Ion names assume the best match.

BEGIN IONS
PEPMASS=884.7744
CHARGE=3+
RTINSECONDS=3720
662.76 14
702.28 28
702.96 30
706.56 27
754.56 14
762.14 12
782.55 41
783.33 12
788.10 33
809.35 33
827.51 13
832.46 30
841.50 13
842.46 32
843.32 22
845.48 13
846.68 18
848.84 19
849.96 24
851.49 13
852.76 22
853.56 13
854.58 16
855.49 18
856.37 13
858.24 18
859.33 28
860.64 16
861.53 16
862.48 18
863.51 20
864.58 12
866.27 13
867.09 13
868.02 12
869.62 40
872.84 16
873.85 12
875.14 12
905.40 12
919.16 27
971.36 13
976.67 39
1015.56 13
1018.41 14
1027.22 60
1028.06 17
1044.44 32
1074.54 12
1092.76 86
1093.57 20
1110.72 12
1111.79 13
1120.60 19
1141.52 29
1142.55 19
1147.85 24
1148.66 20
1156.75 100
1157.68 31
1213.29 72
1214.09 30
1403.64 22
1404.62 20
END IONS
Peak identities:
y11^2	662.76
y12^2	706.56
y13^2	788.10
y14^2	869.62
y15^2	919.16
y16^2	976.67
y17^2	1027.22
y18^2	1092.76
y19^2	1156.75
y20^2	1213.29
y20^3	809.35
Best candidate: NLLQMTDVYYSPTNVRNPELER
Match confidence: strong
Mods: none
Elemental formula: C115H182N32O38S
Calculated mass: 2651.3014 Da
Precursor mass error: +0.0 ppm
Share of listed intensity explained: 35%
Bond coverage: 10 of 21
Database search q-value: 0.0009
Measured neutral mass: 2651.301 Da
Order not fixed by the main ion series: N1-L2, P12-R22

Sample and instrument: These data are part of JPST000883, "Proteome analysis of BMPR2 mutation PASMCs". This sample is of Mus musculus origin. Recorded for this sample: material: pulmonary artery smooth muscle cells; genotype: BMPR2 mutant, PERK conditional knockout; treatment: hypoxia. The digest was prepared with trypsin. Instrument: Orbitrap Fusion ETD. Fragment m/z values are accurate only to about 0.5.